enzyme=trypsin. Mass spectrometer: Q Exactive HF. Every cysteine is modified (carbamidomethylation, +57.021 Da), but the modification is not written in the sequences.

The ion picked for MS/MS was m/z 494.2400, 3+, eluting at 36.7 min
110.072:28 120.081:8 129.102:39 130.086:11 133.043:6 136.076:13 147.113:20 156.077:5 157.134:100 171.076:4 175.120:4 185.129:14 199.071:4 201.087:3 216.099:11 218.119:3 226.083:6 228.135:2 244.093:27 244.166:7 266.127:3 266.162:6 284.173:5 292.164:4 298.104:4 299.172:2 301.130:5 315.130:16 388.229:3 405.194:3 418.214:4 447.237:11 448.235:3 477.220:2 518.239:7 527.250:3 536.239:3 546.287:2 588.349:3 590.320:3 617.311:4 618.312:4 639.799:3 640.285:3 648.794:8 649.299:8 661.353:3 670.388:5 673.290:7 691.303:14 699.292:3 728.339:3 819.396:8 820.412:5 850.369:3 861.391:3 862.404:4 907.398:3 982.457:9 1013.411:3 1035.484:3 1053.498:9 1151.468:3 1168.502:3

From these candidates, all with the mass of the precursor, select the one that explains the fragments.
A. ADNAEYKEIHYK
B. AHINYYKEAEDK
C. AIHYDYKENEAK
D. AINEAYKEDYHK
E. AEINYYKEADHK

D. Totals of matched b and y ions: 2 for A, 1 for B, 3 for C, 11 for D and 5 for E.

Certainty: firm
Fragment matches: y1 (147.11); y2 (284.17); y3 (447.24); y5 (691.30); y6 (819.40); y7 (982.46); y8 (1053.50); y8++ (527.25); y10++ (648.79); b2 (185.13); b3 (299.17); y1-H2O (129.10); y1-NH3 (130.09); y2-H2O (266.16); y5-H2O (673.29); y8-H2O (1035.48); y8-H2O++ (518.24); y10-H2O++ (639.80); y10-NH3++ (640.29); a2 (157.13); int EA (201.09); int NE-CO (216.10); int NE-H2O (226.08); int IN (228.14); int NE (244.09); int YK (292.16); int YH (301.13); int NEA (315.13); Imm-H (110.07); Imm-Y (136.08); y10++ 13C (649.30)